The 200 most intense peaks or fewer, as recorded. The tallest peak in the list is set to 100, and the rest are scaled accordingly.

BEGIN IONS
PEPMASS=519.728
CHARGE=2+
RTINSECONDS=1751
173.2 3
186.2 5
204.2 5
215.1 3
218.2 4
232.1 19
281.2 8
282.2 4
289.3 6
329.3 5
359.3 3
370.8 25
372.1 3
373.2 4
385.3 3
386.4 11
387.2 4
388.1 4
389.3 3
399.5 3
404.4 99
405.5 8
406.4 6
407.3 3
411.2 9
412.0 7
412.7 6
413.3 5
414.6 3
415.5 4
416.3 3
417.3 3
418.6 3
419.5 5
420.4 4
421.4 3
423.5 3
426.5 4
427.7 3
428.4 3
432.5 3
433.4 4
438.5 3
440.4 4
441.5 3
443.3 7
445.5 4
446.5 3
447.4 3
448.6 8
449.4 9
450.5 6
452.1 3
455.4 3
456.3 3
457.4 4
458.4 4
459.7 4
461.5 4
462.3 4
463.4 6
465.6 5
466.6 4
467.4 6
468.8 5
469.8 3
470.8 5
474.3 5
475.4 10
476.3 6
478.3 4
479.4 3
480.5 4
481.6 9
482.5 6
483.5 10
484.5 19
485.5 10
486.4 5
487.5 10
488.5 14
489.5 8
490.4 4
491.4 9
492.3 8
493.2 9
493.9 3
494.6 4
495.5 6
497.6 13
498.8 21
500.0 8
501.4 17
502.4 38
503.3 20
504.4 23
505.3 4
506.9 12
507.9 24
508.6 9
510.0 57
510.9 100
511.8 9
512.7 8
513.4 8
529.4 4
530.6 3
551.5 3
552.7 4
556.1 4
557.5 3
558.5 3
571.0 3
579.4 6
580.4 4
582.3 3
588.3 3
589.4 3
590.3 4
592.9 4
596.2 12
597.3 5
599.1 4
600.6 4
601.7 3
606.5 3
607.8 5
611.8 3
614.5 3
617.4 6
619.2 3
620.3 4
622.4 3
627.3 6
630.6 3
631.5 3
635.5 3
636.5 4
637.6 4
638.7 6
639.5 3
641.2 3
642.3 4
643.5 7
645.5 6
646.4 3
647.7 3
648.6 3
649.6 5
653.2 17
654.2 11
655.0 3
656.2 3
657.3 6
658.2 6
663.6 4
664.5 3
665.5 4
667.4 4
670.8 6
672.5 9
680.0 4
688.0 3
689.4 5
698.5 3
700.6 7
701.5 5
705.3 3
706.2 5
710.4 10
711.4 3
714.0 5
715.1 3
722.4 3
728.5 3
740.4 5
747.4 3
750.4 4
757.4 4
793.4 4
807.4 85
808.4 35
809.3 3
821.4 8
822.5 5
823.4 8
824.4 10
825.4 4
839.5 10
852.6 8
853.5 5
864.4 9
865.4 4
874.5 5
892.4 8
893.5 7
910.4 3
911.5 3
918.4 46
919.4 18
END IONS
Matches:
1) C[Propionamide]GPGGFC[Carbamidomethyl]AAK: 0.90
Intensity explained: 29%
Bonds covered: 9 of 9
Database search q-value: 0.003
Protein match: Profilin (CGI_10009537, K1PRV7)
Residues: 86-95
Taxon: Magallana gigas
Measured neutral mass: 1037.441 Da
Stretches of unproven order: none
Ions assigned: 218.2 (y2) | 289.3 (y3) | 449.4 (y4) | 596.2 (y5) | 653.2 (y6) | 710.4 (y7) | 807.4 (y8) | 404.4 (y8^2) | 864.4 (y9) | 232.1 (b2) | 386.4 (b4) | 821.4 (b8) | 892.4 (b9) | 510.9 (precursor-H2O^2) | 597.3 (y5 M+1) | 711.4 (y7 M+1) | 808.4 (y8 M+1) | 822.5 (b8 M+1) | 865.4 (y9 M+1)

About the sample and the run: Species sampled: Magallana gigas. The sample: material: gill mitochondria; extract: phosphoprotein-enriched mitochondrial proteins. Cleaved with trypsin. Spectra were acquired by CID fragmentation. Fragment tolerance: 0.5 m/z.